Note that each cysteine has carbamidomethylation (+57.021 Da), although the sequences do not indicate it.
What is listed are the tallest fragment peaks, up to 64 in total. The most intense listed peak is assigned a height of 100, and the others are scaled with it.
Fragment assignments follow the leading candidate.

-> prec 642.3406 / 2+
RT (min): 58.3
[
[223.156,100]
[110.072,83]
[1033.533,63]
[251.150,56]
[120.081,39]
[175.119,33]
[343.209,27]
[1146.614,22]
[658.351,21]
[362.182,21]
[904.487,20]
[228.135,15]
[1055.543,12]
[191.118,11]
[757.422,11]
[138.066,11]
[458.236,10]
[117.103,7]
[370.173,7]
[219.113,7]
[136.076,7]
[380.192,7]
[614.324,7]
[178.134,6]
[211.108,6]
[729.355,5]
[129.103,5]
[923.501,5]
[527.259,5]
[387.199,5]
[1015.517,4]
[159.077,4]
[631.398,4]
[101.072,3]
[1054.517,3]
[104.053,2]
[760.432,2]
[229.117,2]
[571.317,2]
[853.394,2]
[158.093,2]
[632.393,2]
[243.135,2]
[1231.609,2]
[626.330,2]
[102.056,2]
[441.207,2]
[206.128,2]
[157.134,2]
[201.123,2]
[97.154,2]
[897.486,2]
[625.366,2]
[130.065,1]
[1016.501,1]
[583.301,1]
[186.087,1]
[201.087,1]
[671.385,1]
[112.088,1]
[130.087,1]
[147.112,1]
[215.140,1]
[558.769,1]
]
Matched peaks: 102.056 E immonium | 110.072 H immonium | 112.088 R-17 immonium | 120.081 F immonium | 158.093 y1-17 | 175.119 y1 | 201.123 int. SL | 215.140 int. IE-28 | 223.156 a2 | 243.135 int. IE | 251.150 b2 | 362.182 b3-18 | 370.173 y3-17 | 380.192 b3 | 387.199 y3 | 441.207 y4-17 | 458.236 y4 | 527.259 b4 | 571.317 y5 | 626.330 b5 | 658.351 y6 | 757.422 y7 | 897.486 b8 | 904.487 y8 | 1015.517 y9-18 | 1016.501 y9-17 | 1033.533 y9 | 1146.614 y10
Hits:
* HIEFVSLAPDR (0.99)
Mods: none
Formula: C58H90N16O17
Calculated monoisotopic mass: 1282.6670 Da
Precursor mass error: -0.3 ppm
Share of listed intensity explained: 75%
Backbone bonds with an ion: 9 of 10
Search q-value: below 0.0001
Taxon: Paracoccus denitrificans
Measured neutral mass: 1282.667 Da

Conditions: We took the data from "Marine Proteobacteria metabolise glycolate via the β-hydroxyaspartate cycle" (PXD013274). Organism(s): Paracoccus denitrificans PD1222. Conditions of this sample: strain: PD1222; material: cells; time: mid-exponential phase; extract: SDS lysate, tryptic peptides (SP3). The proteins had been digested by trypsin. The mass spectrometer used for acquisition was Q Exactive.